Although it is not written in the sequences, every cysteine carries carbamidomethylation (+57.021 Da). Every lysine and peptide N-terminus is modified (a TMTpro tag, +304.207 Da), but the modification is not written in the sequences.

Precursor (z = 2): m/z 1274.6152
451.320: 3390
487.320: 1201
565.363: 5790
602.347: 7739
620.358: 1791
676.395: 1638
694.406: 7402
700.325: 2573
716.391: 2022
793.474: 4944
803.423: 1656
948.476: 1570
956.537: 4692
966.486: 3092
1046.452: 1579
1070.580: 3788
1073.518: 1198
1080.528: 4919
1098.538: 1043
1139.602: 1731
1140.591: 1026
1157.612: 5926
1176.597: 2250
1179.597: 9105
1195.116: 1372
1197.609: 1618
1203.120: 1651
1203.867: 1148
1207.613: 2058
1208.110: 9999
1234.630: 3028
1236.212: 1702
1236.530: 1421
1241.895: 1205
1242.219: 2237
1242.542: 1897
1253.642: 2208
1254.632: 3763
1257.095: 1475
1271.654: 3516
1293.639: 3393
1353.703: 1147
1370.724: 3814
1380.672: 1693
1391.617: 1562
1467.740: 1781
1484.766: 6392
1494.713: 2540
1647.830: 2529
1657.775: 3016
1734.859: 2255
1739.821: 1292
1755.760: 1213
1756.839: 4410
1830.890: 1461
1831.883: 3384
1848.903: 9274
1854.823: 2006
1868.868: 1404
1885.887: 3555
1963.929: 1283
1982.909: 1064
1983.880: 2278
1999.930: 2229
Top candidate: S(ph)LDNSYNVNSNYVENK
Confidence in the match: 0.99
Next best: none
Monoisotopic mass: 2547.2140 Da
Precursor mass error: +0.7 ppm
Cleavages seen: 14 of 15
Source protein: Uncharacterized protein (PF3D7_0306100, O97243)
Location: 377-392
Organism: Plasmodium falciparum
Residues whose order the peaks leave open: S1-L2
Matched peaks: y1 at 451.320 | b2-98 at 487.320 | y2 at 565.363 | b3-98 at 602.347 | y3-18 at 676.395 | y3 at 694.406 | b3 at 700.325 | b4-98 at 716.391 | y4 at 793.474 | b5-98 at 803.423 | y5 at 956.537 | b6-98 at 966.486 | b6-18 at 1046.452 | y6 at 1070.580 | b7-98 at 1080.528 | y7-18 at 1139.602 | y7-17 at 1140.591 | y7 at 1157.612 | b8-98 at 1179.597 | y8-18 at 1253.642 | y8-17 at 1254.632 | y8 at 1271.654 | b9-98 at 1293.639 | y9-17 at 1353.703 | y9 at 1370.724 | b10-98 at 1380.672 | b9 at 1391.617 | y10-17 at 1467.740 | y10 at 1484.766 | b11-98 at 1494.713 | y11 at 1647.830 | b12-98 at 1657.775 | y12 at 1734.859 | b12 at 1755.760 | b13-98 at 1756.839 | y13-18 at 1830.890 | y13-17 at 1831.883 | y13 at 1848.903 | b13 at 1854.823 | b14-98 at 1885.887 | y14 at 1963.929 | b14 at 1983.880 | b15-98 at 1999.930

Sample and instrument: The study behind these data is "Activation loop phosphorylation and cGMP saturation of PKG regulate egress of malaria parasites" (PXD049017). organism=Plasmodium falciparum 3D7. Sample conditions: strain: 3D7; material: schizonts; treatment: compound 2 for 2 h then washout for 15 min; extract: phosphopeptides (SMOAC TiO2 and Fe-NTA), high pH reversed-phase fraction; tmt mix: PKG-GFP control, pkg T695A and pkg T695E lines (rapamycin treated), 3 biological x 2 technical replicates; fraction: 4. For digestion, trypsin was used. Setup: Orbitrap Eclipse, CID.